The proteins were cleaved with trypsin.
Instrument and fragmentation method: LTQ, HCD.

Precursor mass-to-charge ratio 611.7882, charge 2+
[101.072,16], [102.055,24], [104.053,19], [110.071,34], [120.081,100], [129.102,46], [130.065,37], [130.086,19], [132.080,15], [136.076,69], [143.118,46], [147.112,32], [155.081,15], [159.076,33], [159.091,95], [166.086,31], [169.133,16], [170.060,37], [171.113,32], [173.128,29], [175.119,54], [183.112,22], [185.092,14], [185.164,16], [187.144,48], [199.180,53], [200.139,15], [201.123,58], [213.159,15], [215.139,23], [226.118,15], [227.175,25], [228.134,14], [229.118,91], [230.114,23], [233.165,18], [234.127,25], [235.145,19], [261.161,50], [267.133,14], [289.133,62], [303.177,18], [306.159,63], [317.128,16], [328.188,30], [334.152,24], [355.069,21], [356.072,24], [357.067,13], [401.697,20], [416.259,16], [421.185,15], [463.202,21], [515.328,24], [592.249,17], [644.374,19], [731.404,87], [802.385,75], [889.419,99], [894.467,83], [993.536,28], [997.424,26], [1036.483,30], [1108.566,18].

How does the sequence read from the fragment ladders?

The 2+ precursor ion, m/z 611.7882, has neutral mass 1221.562 Da.

The y series goes from the C-terminus, and its starting value is water plus a proton (19.018):
y1 175.119: +156.101 = R
y? 303.177: +128.058 = a gap, perhaps Q, or A + G
y? 463.202: +160.025 = C(+57.02)
y? 592.249: +129.047 = E
y? 802.385: +210.136 = a gap, perhaps L/I + P
y? 889.419: +87.034 = S
y? 1036.483: +147.064 = F
The last y ion falls 186.09 short of MH+, which corresponds to W

The b series is read from the N-terminus and starts from a proton (1.007):
b2 334.152: +333.145 = a gap, perhaps F + W
b3 421.185: +87.033 = S

Partial sequence: WFS<gap 210.136>EC[+57.0215]<gap 128.058>R.

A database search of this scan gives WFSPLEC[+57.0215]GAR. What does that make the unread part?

The gap of 210.136 is PL, calculated 210.137.
The gap of 128.058 is GA, calculated 128.059.
Calculated mass 1221.560 Da; observed 1221.562 Da.

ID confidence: confident, 99%
Assigned peaks:
m/z 120.081: Imm-F
m/z 889.419: y8
m/z 159.091: Imm-W
m/z 802.385: y7
m/z 306.159: a2
m/z 175.119: y1
m/z 1036.483: y9
m/z 102.055: Imm-E
m/z 334.152: b2
m/z 463.202: y4
m/z 401.697: y7(2+)
m/z 303.177: y3
m/z 592.249: y5
m/z 421.185: b3
Likely co-fragmented peptide: LDVYSEVLQR (2+, m/z 611.33): b2 229.118, b3 328.188, y3 416.259, y4 515.328, y5 644.374, y6 731.404, y7 894.467, y8 993.536, y9 1108.566